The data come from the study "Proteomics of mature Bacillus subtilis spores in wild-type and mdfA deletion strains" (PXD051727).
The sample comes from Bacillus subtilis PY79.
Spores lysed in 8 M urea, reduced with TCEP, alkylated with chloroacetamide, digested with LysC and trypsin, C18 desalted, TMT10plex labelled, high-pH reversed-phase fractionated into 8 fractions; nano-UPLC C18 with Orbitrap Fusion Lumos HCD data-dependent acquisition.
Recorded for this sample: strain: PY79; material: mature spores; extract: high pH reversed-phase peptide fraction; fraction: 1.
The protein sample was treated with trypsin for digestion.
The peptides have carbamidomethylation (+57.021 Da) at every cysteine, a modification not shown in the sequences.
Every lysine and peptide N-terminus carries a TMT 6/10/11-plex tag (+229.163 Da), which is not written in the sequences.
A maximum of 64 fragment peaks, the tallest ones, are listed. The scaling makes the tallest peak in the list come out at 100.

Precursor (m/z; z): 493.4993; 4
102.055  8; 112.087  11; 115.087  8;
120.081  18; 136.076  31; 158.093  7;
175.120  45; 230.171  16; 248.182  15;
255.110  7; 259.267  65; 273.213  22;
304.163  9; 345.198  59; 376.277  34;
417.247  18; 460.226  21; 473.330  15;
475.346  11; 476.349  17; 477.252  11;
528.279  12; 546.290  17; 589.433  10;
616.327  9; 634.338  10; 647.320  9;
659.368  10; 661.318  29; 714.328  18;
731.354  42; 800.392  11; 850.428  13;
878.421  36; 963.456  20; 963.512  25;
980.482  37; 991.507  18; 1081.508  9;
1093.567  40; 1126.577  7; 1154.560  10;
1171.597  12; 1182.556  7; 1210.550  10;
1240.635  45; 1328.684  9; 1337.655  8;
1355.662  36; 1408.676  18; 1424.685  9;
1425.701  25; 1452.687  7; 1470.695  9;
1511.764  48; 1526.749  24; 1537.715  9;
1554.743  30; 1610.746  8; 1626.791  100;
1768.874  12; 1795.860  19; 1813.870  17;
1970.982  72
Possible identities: {"N[Deamidated]DRDFIYRDELER": "99%"}
Calculated mass: 1969.9697 Da
Cleavages seen: 11 of 12
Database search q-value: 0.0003
Precursor neutral mass: 1969.968 Da
Order not fixed by the main ion series: Y7-R8
Explained peaks:
102.055  8 imm E; 112.087  11 imm R-NH3; 115.087  8 unknown;
120.081  18 imm F; 136.076  31 imm Y; 158.093  7 y1-NH3;
175.120  45 y1; 230.171  16 whole tag; 248.182  15 unknown;
255.110  7 unknown; 259.267  65 unknown; 273.213  22 unknown;
304.163  9 y2; 345.198  59 b1; 376.277  34 unknown;
417.247  18 y3; 460.226  21 b2; 473.330  15 unknown;
475.346  11 unknown; 476.349  17 unknown; 477.252  11 unknown;
528.279  12 y4-H2O; 546.290  17 y4; 589.433  10 unknown;
616.327  9 b3; 634.338  10 unknown; 647.320  9 unknown;
659.368  10 unknown; 661.318  29 y5; 714.328  18 b4-NH3;
731.354  42 b4; 800.392  11 y6-NH3; 850.428  13 a5;
878.421  36 b5; 963.456  20 y7-NH3; 963.512  25 a6;
980.482  37 y7; 991.507  18 b6; 1081.508  9 unknown;
1093.567  40 y8; 1126.577  7 unknown; 1154.560  10 unknown;
1171.597  12 unknown; 1182.556  7 unknown; 1210.550  10 unknown;
1240.635  45 y9; 1328.684  9 unknown; 1337.655  8 y10-H2O;
1355.662  36 y10; 1408.676  18 b9-NH3; 1424.685  9 unknown;
1425.701  25 b9; 1452.687  7 unknown; 1470.695  9 unknown;
1511.764  48 y11; 1526.749  24 a10; 1537.715  9 b10-NH3;
1554.743  30 b10; 1610.746  8 unknown; 1626.791  100 y12;
1768.874  12 unknown; 1795.860  19 unknown; 1813.870  17 unknown;
1970.982  72 parent